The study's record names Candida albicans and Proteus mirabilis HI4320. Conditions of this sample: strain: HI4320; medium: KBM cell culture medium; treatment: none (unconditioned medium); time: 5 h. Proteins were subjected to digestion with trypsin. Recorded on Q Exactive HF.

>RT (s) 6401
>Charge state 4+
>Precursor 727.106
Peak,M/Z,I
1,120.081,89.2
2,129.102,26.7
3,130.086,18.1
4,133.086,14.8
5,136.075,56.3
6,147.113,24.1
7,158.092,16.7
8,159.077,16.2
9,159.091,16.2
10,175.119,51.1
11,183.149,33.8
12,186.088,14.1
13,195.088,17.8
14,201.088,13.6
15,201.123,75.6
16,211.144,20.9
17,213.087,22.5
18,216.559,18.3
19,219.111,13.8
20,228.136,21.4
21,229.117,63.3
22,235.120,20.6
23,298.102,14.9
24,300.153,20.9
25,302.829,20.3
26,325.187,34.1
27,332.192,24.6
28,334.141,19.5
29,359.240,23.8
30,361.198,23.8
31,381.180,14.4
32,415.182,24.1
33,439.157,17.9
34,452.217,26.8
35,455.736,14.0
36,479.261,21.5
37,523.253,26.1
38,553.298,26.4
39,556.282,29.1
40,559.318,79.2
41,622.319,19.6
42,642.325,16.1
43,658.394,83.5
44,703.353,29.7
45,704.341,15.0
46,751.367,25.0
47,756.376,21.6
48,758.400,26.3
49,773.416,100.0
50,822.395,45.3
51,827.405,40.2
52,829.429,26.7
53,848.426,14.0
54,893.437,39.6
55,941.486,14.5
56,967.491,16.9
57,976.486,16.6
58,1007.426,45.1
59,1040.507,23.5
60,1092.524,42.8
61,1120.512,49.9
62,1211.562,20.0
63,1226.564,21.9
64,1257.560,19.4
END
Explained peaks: 175.119 [y1 +R], 359.240 [y3 +LA], 559.318 [y5 +AE], 658.394 [y6 +V], 773.416 [y7 +D], 455.736 [y8²⁺ +H], 967.491 [y9 +G], 1211.562 [y11 +DE], 893.437 [y16²⁺], 556.282 [b5], 703.353 [b6 +F], 1007.426 [b9 +SC(+57.02)G], 1120.512 [b10 +I], 1257.560 [b11 +H], 452.217 [b12³⁺ +P], 158.092 [y1-NH3], 756.376 [y7-NH3], 941.486 [y17-NH3²⁺], 1092.524 [a10], 183.149 [internal-PL-CO], 195.088 [internal-GH], 201.088 [internal-AE], 211.144 [internal-PL], 219.111 [internal-AF], 228.136 [internal-LN], 235.120 [internal-HP], 325.187 [internal-PLN], 439.157 [internal-DEGH], 553.298 [internal-PLNLD], 120.081 [imm. F]
Hits:
1) RDNVAFSC(+57.02)GIHPLNLDEGHDVAELAR: 99%
Modified residues: carbamidomethylation on C8
Formula: C123H193N39O41S
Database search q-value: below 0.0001
Protein match: Deoxyribonuclease (PMI0868, B4ETD6)
Protein's organism: Proteus mirabilis
Precursor neutral mass: 2904.395 Da
Looks chimeric with: VEADFAAEVAAM(+15.99)SK (2+), giving 147.113 [y1], 229.117 [b2], 300.153 [b3], 381.180 [y3], 415.182 [b4], 523.253 [y5], 622.319 [y6], 751.367 [y7], 822.395 [y8], 1040.507 [y10], 1226.564 [y12]